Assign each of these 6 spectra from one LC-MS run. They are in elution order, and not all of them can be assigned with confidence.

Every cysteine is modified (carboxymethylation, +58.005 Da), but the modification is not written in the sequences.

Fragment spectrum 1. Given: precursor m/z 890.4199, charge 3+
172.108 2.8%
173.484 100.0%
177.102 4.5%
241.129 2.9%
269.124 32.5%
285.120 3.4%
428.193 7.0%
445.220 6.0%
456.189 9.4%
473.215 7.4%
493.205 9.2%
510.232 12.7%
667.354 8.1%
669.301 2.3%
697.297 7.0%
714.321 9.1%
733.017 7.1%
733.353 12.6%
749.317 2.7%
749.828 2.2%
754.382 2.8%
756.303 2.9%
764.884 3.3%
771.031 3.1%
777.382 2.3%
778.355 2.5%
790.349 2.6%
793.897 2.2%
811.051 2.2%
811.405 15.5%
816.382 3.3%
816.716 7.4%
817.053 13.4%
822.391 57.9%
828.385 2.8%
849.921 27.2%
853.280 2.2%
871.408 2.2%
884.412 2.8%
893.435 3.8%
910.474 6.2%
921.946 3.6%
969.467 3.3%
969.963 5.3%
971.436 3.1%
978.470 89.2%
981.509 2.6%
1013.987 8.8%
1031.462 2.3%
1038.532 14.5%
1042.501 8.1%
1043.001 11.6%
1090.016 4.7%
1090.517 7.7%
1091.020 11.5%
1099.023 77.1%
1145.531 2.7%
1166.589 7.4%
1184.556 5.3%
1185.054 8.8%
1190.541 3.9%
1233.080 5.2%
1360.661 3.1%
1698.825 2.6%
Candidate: GFPGNP[Oxidation]GAP[Oxidation]GSP[Oxidation]GPAGHQGAVGSP[Oxidation]GPAGPR - fair
Observed mass: 2668.238 Da
Annotation:
- a2, 177.102
- internal PGN, 269.124
- internal GNP[Oxidation], 285.120
- a5, 445.220
- b5-NH3, 456.189
- b5, 473.215
- internal PGNP[Oxidation]GA, 510.232
- y7, 667.354
- b8-NH3, 697.297
- b8, 714.321
- y8, 754.382
- y17++, 764.884
- y9, 811.405
- y28+++, 822.391
- y19++, 849.921
- y29+++, 871.408
- precursor-H2O+++, 884.412
- y20++, 893.435
- y10, 910.474
- y21++, 921.946
- y22-H2O++, 969.467
- y22-NH3++, 969.963
- y22++, 978.470
- y11, 981.509
- y23++, 1013.987
- y12, 1038.532
- y24++, 1042.501
- y24++ 13C, 1043.001
- y25-H2O++, 1090.016
- y25-NH3++, 1090.517
- y25-NH3++ 13C, 1091.020
- y25++, 1099.023
- y13, 1166.589
- y27++, 1184.556
- y27++ 13C, 1185.054
- b28-H2O++, 1190.541
- y28++, 1233.080
- y15, 1360.661
- y19, 1698.825

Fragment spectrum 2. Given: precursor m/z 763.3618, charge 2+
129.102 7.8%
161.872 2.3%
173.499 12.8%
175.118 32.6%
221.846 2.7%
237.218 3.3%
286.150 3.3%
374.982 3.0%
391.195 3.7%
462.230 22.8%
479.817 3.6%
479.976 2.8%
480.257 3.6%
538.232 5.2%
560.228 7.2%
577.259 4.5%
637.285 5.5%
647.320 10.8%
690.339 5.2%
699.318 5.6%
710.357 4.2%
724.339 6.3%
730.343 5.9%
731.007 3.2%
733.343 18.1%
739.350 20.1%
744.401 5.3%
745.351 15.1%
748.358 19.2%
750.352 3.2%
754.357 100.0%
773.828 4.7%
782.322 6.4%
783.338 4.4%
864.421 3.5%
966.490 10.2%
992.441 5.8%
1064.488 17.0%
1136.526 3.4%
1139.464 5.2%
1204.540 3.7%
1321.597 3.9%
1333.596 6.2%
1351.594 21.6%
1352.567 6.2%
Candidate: KVAEQELLDASER plus a calcium ion in place of two protons (+37.947 Da), site not determined - good
Observed mass: 1524.709 Da
Annotation:
- y1, 175.118
- y2-H2O, 286.150
- y3, 391.195
- y4, 462.230
- y5-NH3, 560.228
- y5, 577.259
- y6, 690.339
- y12++, 699.318
- precursor-H2O++, 754.357
- b9, 1064.488
- b11-H2O, 1204.540
- b12-H2O, 1333.596
- b12, 1351.594

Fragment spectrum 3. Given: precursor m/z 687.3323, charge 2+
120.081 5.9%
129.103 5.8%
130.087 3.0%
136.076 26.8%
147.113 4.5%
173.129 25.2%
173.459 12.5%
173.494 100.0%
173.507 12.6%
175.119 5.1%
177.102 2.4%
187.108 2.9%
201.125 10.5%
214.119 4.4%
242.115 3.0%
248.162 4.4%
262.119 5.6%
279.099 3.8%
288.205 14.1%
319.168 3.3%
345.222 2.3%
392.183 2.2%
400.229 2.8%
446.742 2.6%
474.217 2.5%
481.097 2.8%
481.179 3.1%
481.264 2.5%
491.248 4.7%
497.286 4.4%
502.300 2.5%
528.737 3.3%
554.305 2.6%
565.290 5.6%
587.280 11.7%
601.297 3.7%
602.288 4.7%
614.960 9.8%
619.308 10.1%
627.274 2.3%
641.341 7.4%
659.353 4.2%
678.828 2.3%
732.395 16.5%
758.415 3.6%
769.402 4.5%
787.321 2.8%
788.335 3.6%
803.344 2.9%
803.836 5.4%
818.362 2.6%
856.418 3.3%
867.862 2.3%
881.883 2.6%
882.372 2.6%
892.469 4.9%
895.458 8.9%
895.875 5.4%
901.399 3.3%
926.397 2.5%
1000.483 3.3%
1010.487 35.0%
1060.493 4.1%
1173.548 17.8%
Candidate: SLYN[Deamidated]YIQQDTK - firm
Calculated monoisotopic mass: 1372.6511 Da; Observed mass: 1372.650 Da; Order not shown by the fragments: S1-L2, Q8-D9
Annotation:
- y1-H2O, 129.103
- y1-NH3, 130.087
- Y immonium, 136.076
- y1, 147.113
- a2, 173.129
- b2, 201.125
- y2, 248.162
- internal LYN[Deamidated], 392.183
- y4, 491.248
- y9++, 587.280
- y5-H2O, 601.297
- y5-NH3, 602.288
- y5, 619.308
- precursor-NH3++, 678.828
- y6, 732.395
- y7, 895.458
- y8, 1010.487
- y9, 1173.548

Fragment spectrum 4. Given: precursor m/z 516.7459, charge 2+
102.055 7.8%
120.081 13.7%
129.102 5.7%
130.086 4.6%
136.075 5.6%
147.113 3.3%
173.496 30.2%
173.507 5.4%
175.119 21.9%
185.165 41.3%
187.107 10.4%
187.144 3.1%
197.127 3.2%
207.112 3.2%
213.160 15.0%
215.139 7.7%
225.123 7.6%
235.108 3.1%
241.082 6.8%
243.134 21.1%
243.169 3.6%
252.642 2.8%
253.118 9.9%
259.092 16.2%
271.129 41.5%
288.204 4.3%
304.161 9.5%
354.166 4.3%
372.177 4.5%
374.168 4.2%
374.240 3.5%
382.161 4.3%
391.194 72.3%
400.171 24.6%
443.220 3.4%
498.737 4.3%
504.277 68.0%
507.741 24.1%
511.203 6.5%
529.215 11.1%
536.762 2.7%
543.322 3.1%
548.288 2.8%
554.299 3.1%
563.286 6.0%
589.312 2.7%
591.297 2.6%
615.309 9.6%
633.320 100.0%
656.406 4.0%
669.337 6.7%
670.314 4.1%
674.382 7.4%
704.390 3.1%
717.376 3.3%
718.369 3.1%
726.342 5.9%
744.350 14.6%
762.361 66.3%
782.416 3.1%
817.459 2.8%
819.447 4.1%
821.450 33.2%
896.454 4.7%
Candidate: [Formyl]-ELEEISER - tentative; or [Formyl]-ELEELSER - tentative
Observed mass: 1031.477 Da
Annotation (best match):
- E immonium, 102.055
- y1, 175.119
- internal EE-H2O, 241.082
- a2, 243.134
- y4++, 252.642
- b2-H2O, 253.118
- internal EE, 259.092
- b2, 271.129
- y2, 304.161
- a3, 372.177
- y3-NH3, 374.168
- b3-H2O, 382.161
- y3, 391.194
- b3, 400.171
- y4, 504.277
- precursor-H2O++, 507.741
- b4-H2O, 511.203
- b4, 529.215
- y5-H2O, 615.309
- y5, 633.320
- y6-H2O, 744.350
- y6, 762.361

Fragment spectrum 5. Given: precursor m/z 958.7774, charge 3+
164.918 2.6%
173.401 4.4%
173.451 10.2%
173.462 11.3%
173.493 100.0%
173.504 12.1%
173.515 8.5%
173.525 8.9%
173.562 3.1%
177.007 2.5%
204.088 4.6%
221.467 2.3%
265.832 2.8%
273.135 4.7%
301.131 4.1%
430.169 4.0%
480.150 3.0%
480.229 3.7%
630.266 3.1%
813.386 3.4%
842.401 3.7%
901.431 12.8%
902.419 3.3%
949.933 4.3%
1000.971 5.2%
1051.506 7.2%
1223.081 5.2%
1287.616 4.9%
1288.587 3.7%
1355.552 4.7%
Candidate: NWETEITAQPDGGKVENCAALAGAAN[Deamidated]GK - tentative; or NWETEITAQPDGGKVEN[Deamidated]CAALAGAANGK - speculative
Observed mass: 2873.310 Da
Annotation (best match):
- a2, 273.135
- b2, 301.131
- b3, 430.169
- y19++, 901.431
- y21++, 1000.971
- y22++, 1051.506
- y25++, 1223.081
- y26++, 1287.616

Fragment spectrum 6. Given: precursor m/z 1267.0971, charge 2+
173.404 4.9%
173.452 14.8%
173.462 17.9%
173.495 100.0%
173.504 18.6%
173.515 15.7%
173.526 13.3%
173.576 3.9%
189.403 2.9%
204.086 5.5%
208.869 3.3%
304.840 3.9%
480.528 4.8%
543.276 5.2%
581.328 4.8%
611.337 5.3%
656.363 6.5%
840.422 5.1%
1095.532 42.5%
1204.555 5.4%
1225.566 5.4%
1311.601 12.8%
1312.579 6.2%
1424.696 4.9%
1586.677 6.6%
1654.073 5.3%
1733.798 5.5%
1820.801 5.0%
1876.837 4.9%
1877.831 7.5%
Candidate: LATEQLGSFCLSEPSAGSDSFSLK isolated at M+1 - good
Calculated monoisotopic mass: 2531.1737 Da; Observed mass: 2532.180 Da (M+1 peak); Order not shown by the fragments: L1-Q5, G7-C10, S12-E13, P14-A16, G17-D19, S20-K24
Annotation:
- b5, 543.276
- y5, 581.328
- b6, 656.363
- y8, 840.422
- y11, 1095.532
- b11-NH3, 1204.555
- y13, 1311.601
- y14, 1424.696
- y18, 1876.837
- y18 13C, 1877.831

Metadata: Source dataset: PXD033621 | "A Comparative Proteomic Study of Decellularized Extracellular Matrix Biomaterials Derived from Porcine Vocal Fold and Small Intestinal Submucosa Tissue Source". Sample organism: Sus scrofa. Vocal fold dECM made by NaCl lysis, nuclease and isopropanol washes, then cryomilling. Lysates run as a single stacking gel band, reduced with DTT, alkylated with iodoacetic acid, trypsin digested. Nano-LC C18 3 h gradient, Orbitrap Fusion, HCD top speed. Sample conditions: material: vocal fold; treatment: native (not decellularized). Protease: trypsin. MS/MS acquired on Orbitrap Fusion.